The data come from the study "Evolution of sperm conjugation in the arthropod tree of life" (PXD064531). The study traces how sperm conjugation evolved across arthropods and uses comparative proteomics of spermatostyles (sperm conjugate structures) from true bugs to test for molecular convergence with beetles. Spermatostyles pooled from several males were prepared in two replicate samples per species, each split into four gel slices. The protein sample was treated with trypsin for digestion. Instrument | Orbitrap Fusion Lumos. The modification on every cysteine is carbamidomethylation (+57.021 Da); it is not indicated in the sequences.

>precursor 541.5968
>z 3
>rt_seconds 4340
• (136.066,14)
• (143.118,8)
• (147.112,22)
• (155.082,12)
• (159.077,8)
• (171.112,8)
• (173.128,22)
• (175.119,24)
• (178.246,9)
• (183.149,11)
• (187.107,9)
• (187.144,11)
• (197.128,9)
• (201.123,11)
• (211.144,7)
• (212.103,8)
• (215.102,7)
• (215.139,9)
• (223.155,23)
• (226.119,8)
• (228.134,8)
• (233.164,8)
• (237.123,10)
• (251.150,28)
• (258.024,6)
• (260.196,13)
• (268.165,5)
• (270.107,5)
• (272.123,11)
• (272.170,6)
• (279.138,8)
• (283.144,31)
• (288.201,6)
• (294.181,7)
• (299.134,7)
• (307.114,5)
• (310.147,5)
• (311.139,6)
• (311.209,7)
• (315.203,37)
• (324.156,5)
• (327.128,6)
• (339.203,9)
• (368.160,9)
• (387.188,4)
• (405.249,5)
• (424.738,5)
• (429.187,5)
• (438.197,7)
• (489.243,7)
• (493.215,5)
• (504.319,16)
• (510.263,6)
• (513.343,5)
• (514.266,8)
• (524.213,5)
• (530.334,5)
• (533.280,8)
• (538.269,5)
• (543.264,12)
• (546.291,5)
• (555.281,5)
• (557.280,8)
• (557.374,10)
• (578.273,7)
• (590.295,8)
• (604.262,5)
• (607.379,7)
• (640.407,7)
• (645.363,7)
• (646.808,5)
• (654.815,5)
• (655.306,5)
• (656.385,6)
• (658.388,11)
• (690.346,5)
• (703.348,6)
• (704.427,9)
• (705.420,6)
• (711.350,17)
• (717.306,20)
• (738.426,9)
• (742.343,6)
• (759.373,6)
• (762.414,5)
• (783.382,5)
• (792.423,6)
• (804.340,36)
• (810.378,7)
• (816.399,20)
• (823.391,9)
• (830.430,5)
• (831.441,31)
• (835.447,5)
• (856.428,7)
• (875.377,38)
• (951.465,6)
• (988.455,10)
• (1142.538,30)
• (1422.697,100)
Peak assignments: 175.119 -> y1+ +R, 557.280 -> y5+, 279.138 -> y5++, 717.306 -> y6+ +C, 804.340 -> y7+ +S, 875.377 -> y8+ +A, 438.197 -> y8++, 988.455 -> y9+ +L, 543.264 -> y10++ +P, 1142.538 -> y11+ +G, 311.139 -> b2+ +YF, 368.160 -> b3+ +G, 538.269 -> b5+ +LG, 429.187 -> y8-H2O++, 283.144 -> a2+, 228.134 -> int. GLG, 268.165 -> int. LGP, 339.203 -> int. GPLA
Best match: YFGLGPLASCHTSGR
Conf.: firm, 99%
Formula: C71H107N21O21S
Error: +0.9 ppm
Cleavages seen: 10 of 14
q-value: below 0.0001
Observed mass: 1621.769 Da
Stretches of unproven order: Y1-F2, H11-G14